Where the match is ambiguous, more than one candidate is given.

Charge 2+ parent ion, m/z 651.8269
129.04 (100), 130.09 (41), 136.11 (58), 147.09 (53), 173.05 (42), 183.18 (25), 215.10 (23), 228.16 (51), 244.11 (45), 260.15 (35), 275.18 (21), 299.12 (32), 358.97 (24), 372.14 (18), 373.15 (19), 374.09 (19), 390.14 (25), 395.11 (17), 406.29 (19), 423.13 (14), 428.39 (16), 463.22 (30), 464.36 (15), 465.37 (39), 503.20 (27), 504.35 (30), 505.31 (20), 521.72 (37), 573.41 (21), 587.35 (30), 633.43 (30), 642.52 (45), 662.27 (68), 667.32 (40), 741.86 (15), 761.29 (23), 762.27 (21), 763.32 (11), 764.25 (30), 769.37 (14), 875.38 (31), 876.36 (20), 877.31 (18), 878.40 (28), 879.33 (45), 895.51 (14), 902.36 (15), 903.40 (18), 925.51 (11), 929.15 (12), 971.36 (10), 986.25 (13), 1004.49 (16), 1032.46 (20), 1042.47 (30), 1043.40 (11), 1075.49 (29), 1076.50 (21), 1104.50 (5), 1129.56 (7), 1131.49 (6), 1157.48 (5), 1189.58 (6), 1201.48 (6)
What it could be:
#1 LNAENVAQGMAGK [99%]
Modified residues: none; Elemental formula: C53H91N17O19S; Precursor mass error: -0.4 ppm; Intensity explained: 36%; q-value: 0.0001; Measured neutral mass: 1301.639 Da; Stretches of unproven order: A7-Q8, A11-G12
Fragment ions:
y1-H2O 129.04
y1 147.09
b2 228.16
y3 275.18
b3 299.12
y4 406.29
y5 463.22
y10^2+ 503.20
prec-H2O^2+ 642.52
y7 662.27
y8 761.29
y9 875.38
y9 13C 876.36
y10 1004.49
y11 1075.49
y11 13C 1076.50
y12 1189.58

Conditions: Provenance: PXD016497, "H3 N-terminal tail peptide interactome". The origin of the sample is Xenopus laevis. Conditions of this sample: material: egg extract; extract: biotinylated H3.3 N-terminal tail peptide pull-down, streptavidin beads. Digest: trypsin. The spectra come from Orbitrap Fusion, and fragmentation was by HCD. MS2 resolution: low (0.5 m/z tolerance).